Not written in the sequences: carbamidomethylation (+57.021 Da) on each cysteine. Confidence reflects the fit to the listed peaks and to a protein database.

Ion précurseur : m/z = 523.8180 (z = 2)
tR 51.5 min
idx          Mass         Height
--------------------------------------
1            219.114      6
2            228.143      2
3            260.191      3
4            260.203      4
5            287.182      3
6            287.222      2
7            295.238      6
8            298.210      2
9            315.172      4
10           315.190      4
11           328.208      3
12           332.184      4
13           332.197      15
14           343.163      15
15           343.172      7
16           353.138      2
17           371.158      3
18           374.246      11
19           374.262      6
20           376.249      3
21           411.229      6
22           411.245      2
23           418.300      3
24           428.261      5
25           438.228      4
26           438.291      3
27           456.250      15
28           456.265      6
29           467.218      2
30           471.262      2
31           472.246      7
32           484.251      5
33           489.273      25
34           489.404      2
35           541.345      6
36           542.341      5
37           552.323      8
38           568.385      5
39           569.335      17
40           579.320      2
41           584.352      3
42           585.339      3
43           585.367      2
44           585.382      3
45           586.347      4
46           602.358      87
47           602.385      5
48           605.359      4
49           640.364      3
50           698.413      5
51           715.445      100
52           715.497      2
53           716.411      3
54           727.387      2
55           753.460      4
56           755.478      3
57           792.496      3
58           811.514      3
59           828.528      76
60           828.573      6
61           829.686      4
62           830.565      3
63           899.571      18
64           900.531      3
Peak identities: y2 at 260.20, y3 at 374.25, y4 at 489.27, y5 at 602.36, y6 at 715.45, y7 at 828.53, y8 at 899.57, b2 at 219.11, b3 at 332.20, b8 at 900.53, y4-18 at 471.26, y4-17 at 472.25, y5-18 at 584.35, y5-17 at 585.34, y6-17 at 698.41, y7-17 at 811.51, int LDN at 343.16, int LLDN at 456.25
Best match: FALLLDNLK - firm, 99%
Modifications: none
Formula: C50H83N11O13
Theoretical neutral mass: 1045.6172 Da
Bond coverage: 8 of 8
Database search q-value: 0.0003

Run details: The sample was prepared from Arabidopsis thaliana. Experimental condition: material: seedlings; time: 10 days; extract: anti-GFP immunoprecipitation. Proteins were proteolysed with trypsin. Tandem mass spectra were obtained on timsTOF Pro by means of CID fragmentation.